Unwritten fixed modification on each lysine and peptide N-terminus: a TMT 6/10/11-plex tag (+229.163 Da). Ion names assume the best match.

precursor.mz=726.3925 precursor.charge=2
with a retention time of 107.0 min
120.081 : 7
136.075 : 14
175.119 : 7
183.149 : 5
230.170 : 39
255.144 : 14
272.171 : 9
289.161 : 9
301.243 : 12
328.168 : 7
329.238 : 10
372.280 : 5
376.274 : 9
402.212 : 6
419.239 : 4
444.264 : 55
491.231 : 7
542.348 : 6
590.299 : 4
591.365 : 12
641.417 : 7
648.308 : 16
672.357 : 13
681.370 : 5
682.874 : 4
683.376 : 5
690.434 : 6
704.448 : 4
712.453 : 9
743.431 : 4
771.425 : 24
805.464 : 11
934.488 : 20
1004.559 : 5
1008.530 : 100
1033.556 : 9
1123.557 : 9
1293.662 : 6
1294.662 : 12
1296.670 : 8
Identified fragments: 120.081 imm. F; 136.075 imm. Y; 175.119 y(1); 230.170 tag ion; 255.144 y(2)-NH3; 272.171 y(2); 301.243 a(1); 328.168 internal-PMV; 329.238 b(1); 402.212 y(3)-NH3; 419.239 y(3); 444.264 b(2); 491.231 internal-PMVY; 590.299 internal-PMVYV; 672.357 b(4); 681.370 y(5); 743.431 a(5); 771.425 b(5); 934.488 b(6); 1008.530 y(8); 1033.556 b(7); 1123.557 y(9)
Proposed peptide: VDPMVYVFPR
How sure: 0.90
Alternatives: none
Chemical formula: C66[13C]4H107N14[15N]O16S
Monoisotopic mass: 1450.7845 Da
Mass error: -9.7 ppm
Share of listed intensity explained: 73%
Bond coverage: 8 of 9
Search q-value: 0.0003

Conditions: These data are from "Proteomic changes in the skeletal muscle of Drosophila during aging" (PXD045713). Origin (species): Drosophila melanogaster. Conditions of this sample: run type: fraction series; strain: w1118; material: thorax (skeletal muscle), male; mixed conditions: age 1 week and 8 weeks; fraction: 4. The peptides come from proteins digested with trypsin. MS2 spectra: HCD, acquired on Orbitrap Fusion.